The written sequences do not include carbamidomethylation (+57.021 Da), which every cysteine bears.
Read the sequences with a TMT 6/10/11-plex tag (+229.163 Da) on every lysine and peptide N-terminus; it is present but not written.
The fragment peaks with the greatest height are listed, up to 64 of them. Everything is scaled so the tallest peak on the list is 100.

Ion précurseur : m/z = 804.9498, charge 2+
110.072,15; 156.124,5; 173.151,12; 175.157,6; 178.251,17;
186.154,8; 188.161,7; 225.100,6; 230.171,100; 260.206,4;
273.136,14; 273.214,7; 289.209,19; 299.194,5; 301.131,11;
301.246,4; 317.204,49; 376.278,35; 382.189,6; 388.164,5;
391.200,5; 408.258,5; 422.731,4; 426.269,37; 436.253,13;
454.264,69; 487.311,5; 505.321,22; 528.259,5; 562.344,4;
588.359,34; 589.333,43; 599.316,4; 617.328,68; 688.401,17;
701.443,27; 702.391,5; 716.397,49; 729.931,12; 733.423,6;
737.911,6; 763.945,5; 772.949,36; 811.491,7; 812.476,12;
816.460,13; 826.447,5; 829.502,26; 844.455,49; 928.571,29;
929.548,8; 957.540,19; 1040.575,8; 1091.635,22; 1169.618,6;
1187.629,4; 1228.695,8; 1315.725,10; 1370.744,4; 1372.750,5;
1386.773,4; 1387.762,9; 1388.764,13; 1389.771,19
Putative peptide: SHYVQLM[+15.9949]EK (confident)
Modified residues: oxidation on M7
Theoretical neutral mass: 1607.8747 Da
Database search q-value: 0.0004
Species: Desulfitobacterium hafniense
Residues whose order the peaks leave open: none
Assignments: immonium H = 110.072, whole tag = 230.171, int HY-CO = 273.136, a1 = 289.209, int HY = 301.131, b1 = 317.204, y1 = 376.278, int YVQ = 391.200, b5++ = 422.731, a2 = 426.269, b2-H2O = 436.253, b2 = 454.264, y2-H2O = 487.311, y2 = 505.321, int HYVQ = 528.259, y3-CH4SO = 588.359, a3 = 589.333, b3-H2O = 599.316, b3 = 617.328, a4 = 688.401, y4-CH4SO = 701.443, b4 = 716.397, prec-CH4SO++ = 772.949, a5 = 816.460, b5-H2O = 826.447, y5-CH4SO = 829.502, b5 = 844.455, y6-CH4SO = 928.571, a6 = 929.548, b6 = 957.540, b7-CH4SO = 1040.575, y7-CH4SO = 1091.635, b8-CH4SO = 1169.618, y8-CH4SO = 1228.695

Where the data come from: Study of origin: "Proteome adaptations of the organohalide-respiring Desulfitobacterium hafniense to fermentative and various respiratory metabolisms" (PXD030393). Taxon: Desulfitobacterium hafniense DCB-2. Conditions of this sample: strain: DCB-2; material: cells; extract: OFF-Gel peptide fraction; fraction: 09. The peptides come from proteins digested with trypsin. Note that the data were acquired on Orbitrap Fusion Lumos with HCD fragmentation.